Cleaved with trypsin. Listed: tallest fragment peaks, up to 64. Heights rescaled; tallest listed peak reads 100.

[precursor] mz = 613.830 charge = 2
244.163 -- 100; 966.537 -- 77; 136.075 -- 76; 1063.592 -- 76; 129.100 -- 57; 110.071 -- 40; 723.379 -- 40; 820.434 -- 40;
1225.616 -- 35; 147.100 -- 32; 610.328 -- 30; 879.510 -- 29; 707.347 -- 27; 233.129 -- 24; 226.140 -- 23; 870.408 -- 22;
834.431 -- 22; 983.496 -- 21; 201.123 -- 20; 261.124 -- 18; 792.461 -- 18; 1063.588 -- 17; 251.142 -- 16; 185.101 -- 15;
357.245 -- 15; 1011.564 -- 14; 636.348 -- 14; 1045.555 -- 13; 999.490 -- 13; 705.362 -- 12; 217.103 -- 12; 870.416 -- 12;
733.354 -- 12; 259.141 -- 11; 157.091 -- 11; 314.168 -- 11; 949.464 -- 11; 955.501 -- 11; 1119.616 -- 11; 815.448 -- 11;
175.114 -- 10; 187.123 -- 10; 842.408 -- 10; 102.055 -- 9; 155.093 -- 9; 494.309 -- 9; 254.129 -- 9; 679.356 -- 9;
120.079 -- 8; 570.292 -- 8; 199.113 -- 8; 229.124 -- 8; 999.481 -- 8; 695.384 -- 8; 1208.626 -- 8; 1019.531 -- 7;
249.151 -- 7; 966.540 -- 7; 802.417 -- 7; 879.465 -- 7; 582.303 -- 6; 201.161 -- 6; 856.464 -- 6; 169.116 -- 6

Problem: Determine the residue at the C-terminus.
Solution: Lysine [K].

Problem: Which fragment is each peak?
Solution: 244.163 -> y2 +PK | 357.245 -> y3 +L | 494.309 -> y4 +H | 792.461 -> y7 +ANL | 879.510 -> y8 +S | 966.537 -> y9 +S | 1063.588 -> y10 +P | 261.124 -> b2 +YP | 733.354 -> b7 | 870.408 -> b8 +H | 983.496 -> b9 +L | 233.129 -> a2 | 955.501 -> a9 | 570.292 -> int. PSSANL | 110.071 -> immonium H | 136.075 -> immonium Y

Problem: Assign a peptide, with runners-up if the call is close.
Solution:
1) YPSSANLHLPK - very high, 99%

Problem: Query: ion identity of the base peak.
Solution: The peak at m/z 244.163 comes from y2, that is, the last 2 residues (PK), charge 1+.

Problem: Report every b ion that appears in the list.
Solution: b2, b7, b8 and b9.